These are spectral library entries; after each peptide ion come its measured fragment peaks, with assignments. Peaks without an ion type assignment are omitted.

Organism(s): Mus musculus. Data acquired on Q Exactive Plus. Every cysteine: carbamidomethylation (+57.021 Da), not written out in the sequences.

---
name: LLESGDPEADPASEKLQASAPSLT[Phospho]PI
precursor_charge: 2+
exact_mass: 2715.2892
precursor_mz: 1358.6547
MZ: [707.335,609.358,229.154,2009.967,615.297,413.165,1027.453,1591.870,312.191,1689.844,1002.514,389.129,1309.663,227.174,778.371,1851.903,425.276,479.188,199.180,1780.846,1991.957,2004.020,610.369,356.216,680.396,841.389,838.468,1938.921,767.430,1652.800,1706.893,227.102,410.167,2102.015,298.139,1051.504,1009.446,1423.774,1653.780]
rel_int: [100,75,46,43,42,41,40,39,35,28,26,22,22,20,18,17,16,16,15,14,13,13,12,12,12,11,11,9,9,9,9,8,8,8,7,7,7,7,7]
assignment: ["y6","y6-H3PO4","y2","b20","b6","int DPEA","b10","y16-H3PO4","y3-H3PO4","y16","y20-H3PO4²⁺","int ESGD","precursor-H3PO4²⁺","b2","y7","b18","y4-H3PO4","int PSLT[Phospho]","a2","b17","b20-H2O","y20-H3PO4","y6-H3PO4 13C","b3","y7-H3PO4","b8","y9-H3PO4","b19","y8-H3PO4","b16","y17-H3PO4","int PE","y3","y20","int PEA","y20²⁺","b10-H2O","y14-H3PO4","b16 13C"]
Reliability: very strong, 98%

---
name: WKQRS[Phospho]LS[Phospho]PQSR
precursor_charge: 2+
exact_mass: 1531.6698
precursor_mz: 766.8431
MZ: [717.852,487.261,948.442,175.119,262.150,159.092,757.825,758.337,599.339,781.449,298.155,469.251,668.357,556.285,1173.562,836.367,112.087,654.257,315.178,624.809]
rel_int: [100,25,8,6,4,3,3,3,3,3,2,2,2,2,2,1,1,1,1,1]
assignment: ["precursor-H3PO4²⁺","y4","b7-H3PO4","y1","y2","immonium W","precursor-H2O²⁺","precursor-NH3²⁺","b4","b6-H3PO4","b2-NH3","y4-H2O","b5-H3PO4","y5-H3PO4","b9-H3PO4","y7-H3PO4","immonium R-NH3","y5","b2","y10-H3PO4²⁺"]
Reliability: very strong, 99%

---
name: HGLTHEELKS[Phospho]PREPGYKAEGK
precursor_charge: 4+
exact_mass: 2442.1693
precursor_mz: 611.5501
MZ: [616.324,587.305,587.055,557.785,204.134,402.684,607.304,273.642,338.163,607.816,607.047,195.087,917.448,849.445,650.834,835.944,546.279,769.375,523.273,804.364,404.214,900.468,771.427,489.236,459.226,409.219,391.208,514.764,308.171,675.319,333.176,315.165,186.123,514.267,978.483,747.358]
rel_int: [100,97,83,51,25,25,24,15,14,14,13,12,11,10,10,9,9,8,8,8,7,7,7,6,6,6,6,5,5,5,5,5,5,5,5,4]
assignment: ["y11²⁺","precursor-H3PO4⁴⁺ 13C","precursor-H3PO4⁴⁺","b10-H3PO4²⁺","y2","b7²⁺","precursor-H2O⁴⁺ 13C","b5²⁺","b6²⁺","y11-NH3²⁺","precursor-H2O⁴⁺","b2","b8","y8","y12-H3PO4²⁺","y15-H3PO4²⁺","b5","y20³⁺","b9²⁺","b7","y4","y16-H3PO4²⁺","y14-H3PO4²⁺","b12³⁺","b8²⁺","b4","b4-H2O","b9-NH3²⁺","b3","b6","y3","y3-H2O","y2-H2O","b9-H2O²⁺","y9","b19³⁺"]
Reliability: very strong, 99%